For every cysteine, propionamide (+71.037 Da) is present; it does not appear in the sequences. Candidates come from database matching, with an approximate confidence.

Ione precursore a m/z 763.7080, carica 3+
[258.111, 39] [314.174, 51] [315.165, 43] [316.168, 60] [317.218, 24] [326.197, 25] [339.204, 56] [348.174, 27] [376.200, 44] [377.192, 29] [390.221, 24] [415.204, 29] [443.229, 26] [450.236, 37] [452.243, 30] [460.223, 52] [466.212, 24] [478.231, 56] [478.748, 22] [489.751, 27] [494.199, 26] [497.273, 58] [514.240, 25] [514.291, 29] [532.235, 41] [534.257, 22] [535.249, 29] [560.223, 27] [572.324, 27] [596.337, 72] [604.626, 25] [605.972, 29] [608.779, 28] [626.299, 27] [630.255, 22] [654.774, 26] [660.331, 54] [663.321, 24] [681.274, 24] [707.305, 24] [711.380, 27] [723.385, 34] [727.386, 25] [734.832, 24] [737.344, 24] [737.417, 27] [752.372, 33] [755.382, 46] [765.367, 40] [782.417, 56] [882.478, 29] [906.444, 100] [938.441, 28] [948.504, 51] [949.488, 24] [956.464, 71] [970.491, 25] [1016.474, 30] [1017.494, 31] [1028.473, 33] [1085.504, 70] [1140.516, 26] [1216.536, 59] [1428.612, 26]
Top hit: TGVGYPQLSAVMECADAAHGLK [0.90]
Chemical formula: C98H157N27O32S2; Mass error: +4.0 ppm; Share of listed intensity explained: 39%; Cleavages seen: 9 of 21; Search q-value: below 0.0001; Protein's organism: Homo sapiens; Precursor neutral mass: 2288.102 Da; Stretches of unproven order: T1-G4, P6-L8, S9-V11, D16-H19, G20-K22
Peaks accounted for: 258.111 ADA internal, 315.165 b4, 317.218 y3, 339.204 PQL internal, 450.236 a5, 460.223 b5-H2O, 478.231 b5, 497.273 PQLSA internal, 534.257 y10-H2O++, 596.337 PQLSAV internal, 608.779 y11++, 711.380 y7, 737.344 y14++, 782.417 y8, 906.444 y17++, 956.464 y9, 1085.504 y10, 1216.536 y11

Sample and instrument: Organism(s): Homo sapiens. Conditions of this sample: material: cerebral cortex; clinical group: chronic traumatic encephalopathy; extract: sarkosyl-insoluble fraction. Digest: trypsin. Analysis was carried out on timsTOF Pro.